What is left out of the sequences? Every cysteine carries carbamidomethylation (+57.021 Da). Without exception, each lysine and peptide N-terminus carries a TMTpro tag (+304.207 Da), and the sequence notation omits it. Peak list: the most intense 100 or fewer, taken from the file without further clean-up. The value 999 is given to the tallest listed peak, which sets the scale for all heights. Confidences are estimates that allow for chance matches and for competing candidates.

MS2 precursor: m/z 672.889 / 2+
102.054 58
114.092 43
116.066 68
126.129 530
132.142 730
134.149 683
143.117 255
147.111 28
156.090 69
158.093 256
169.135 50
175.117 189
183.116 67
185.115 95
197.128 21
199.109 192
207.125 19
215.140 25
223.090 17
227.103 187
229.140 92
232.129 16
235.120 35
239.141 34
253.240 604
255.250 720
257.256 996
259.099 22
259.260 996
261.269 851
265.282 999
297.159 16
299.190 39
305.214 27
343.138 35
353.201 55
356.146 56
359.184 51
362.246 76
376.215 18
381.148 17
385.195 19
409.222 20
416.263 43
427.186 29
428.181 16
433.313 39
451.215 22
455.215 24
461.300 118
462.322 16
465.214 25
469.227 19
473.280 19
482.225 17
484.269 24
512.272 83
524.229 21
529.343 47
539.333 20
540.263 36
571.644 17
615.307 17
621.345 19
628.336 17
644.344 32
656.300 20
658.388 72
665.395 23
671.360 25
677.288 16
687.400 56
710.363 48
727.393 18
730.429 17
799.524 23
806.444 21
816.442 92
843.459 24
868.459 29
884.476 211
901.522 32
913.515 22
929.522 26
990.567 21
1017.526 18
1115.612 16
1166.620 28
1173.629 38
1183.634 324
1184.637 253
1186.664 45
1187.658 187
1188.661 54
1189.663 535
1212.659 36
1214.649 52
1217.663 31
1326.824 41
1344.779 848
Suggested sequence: GVPEELAGLR, 90%
Formula: C53[13C]7H102N14[15N]2O18 | Calculated monoisotopic mass: 1343.7734 Da | Cleavages seen: 5 of 9 | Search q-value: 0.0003 | Order not fixed by the main ion series: G1-V2, P3-E4, A7-L9
What each peak is:
- 175.117: y1
- 416.263: y4
- 529.343: y5
- 658.388: y6
- 884.476: y8
- 461.300: b2
- 687.400: b4
- 816.442: b5
- 929.522: b6
- 158.093: y1-NH3
- 433.313: a2
- 901.522: a6
- 1344.779: precursor
- 102.054: immonium E
- 305.214: whole tag
- 126.129: reporter
- 132.142: reporter
- 134.149: reporter

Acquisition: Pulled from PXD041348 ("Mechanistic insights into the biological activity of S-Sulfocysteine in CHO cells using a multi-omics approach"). Source species: Cricetulus griseus. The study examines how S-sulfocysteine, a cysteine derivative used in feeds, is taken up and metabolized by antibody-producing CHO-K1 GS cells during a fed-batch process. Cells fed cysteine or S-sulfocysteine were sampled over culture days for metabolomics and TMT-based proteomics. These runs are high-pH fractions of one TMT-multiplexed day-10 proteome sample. Sample details: run type: fraction series; strain: CHO-K1 GS; material: cells; extract: tryptic peptides, high pH reversed-phase fraction; fraction: fraction 2. Digest: trypsin. Measurements were performed with timsTOF Pro as the instrument.